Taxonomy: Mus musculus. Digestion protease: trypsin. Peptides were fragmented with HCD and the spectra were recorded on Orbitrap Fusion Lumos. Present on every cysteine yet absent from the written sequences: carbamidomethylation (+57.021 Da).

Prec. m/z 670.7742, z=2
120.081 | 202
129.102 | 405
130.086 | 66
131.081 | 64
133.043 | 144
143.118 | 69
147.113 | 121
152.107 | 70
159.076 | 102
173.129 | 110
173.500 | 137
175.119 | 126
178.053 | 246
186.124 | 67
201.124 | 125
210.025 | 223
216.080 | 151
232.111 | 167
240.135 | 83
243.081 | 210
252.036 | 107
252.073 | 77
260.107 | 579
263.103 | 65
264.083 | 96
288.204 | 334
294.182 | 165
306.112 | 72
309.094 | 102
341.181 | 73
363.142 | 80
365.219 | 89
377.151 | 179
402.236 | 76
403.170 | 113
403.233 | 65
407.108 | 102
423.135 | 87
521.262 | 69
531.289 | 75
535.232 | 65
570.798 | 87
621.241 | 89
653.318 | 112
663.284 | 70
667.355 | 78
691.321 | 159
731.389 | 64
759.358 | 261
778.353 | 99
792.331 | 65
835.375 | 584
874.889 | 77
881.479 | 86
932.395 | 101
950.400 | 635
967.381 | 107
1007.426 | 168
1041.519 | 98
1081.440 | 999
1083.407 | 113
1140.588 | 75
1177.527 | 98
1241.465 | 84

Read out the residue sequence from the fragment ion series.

Precursor: m/z 670.7742; charge: 2+; neutral mass: 1339.534 Da.

y ladder from the C-terminus, baseline water + proton = 19.018:
y1 175.119: +156.101 = R
y2 288.204: +113.085 = L/I
y3 403.233: +115.029 = D
y4 531.289: +128.056 = Q
y5 691.321: +160.032 = C(+57.02)
y6 778.353: +87.032 = S
y7 835.375: +57.022 = G
y8 950.400: +115.025 = D
y9 1081.440: +131.040 = M
y10 1241.465: +160.025 = C(+57.02)
From the last y ion to the intact peptide (MH+): 99.08 = V

The peptide comes out as VCMDGSCQDLR, calculated mass 1339.532 Da. The ladders do not distinguish L from I.

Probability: 99%
Assigned peaks:
- 133.043: immonium C(cam)
- 175.119: y1
- 232.111: a2
- 260.107: b2
- 288.204: y2
- 403.233: y3
- 407.108: int CMD
- 531.289: y4
- 621.241: y10 2+
- 691.321: y5
- 778.353: y6
- 835.375: y7
- 932.395: y8-H2O
- 950.400: y8
- 1081.440: y9
- 1241.465: y10
Another precursor seems to contribute: FDCAPDKGISQEQCEAR (3+, m/z 670.96): b2 263.103, b3 423.135, y4 535.232, y5 663.284, y6 792.331, y8 1007.426, y10 1177.527